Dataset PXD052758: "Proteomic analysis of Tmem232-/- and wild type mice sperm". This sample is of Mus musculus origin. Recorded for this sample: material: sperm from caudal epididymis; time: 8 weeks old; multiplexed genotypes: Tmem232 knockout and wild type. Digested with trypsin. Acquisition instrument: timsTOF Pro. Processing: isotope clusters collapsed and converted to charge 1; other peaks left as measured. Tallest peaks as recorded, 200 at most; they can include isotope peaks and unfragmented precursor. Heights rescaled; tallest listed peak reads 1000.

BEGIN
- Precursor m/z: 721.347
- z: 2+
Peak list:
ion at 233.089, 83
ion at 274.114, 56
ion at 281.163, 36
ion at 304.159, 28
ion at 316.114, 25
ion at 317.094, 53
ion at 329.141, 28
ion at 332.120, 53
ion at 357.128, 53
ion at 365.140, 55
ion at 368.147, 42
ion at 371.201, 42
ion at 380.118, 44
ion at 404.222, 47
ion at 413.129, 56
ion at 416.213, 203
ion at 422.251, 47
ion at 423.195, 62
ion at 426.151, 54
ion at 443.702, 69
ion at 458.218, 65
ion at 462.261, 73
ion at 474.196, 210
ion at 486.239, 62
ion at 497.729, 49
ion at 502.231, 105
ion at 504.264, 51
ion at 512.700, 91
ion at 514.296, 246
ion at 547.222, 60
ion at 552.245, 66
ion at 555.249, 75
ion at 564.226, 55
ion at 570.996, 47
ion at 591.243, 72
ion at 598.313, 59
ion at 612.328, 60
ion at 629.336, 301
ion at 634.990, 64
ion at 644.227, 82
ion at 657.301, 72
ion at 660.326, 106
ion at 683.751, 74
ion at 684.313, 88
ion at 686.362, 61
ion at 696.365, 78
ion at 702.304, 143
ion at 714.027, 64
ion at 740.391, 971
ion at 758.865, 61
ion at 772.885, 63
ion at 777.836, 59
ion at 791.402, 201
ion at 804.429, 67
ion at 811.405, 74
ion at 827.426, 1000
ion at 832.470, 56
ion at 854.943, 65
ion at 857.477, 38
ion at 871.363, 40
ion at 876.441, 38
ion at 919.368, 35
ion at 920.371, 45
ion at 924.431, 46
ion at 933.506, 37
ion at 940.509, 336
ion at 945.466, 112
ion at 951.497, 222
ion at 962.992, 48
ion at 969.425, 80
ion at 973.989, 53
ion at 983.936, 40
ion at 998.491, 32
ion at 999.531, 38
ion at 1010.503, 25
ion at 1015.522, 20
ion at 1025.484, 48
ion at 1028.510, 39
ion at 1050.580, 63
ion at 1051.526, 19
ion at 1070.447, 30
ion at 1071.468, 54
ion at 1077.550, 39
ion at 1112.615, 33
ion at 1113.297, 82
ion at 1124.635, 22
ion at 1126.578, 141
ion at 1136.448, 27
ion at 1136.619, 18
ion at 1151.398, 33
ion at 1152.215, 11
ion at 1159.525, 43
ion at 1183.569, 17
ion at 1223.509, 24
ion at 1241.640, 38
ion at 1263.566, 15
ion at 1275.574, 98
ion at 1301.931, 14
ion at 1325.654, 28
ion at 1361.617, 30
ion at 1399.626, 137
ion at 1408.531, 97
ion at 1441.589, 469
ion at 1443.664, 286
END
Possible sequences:
* AEDWLSPEPLER (confidence 0.99)
Modifications: none; Explained intensity: 32%; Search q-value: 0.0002; Protein match: Supervillin (Svil, Q8K4L3); Organism: Mus musculus; Order not shown by the fragments: A1-E2, P7-E8, P9-L10, E11-R12
Peak identities: 304.16: y2; 316.11: b3; 502.23: int DWLS; 514.30: y4; 702.30: b6; 740.39: y6; 827.43: y7; 940.51: y8; 1126.58: y9; 1241.64: y10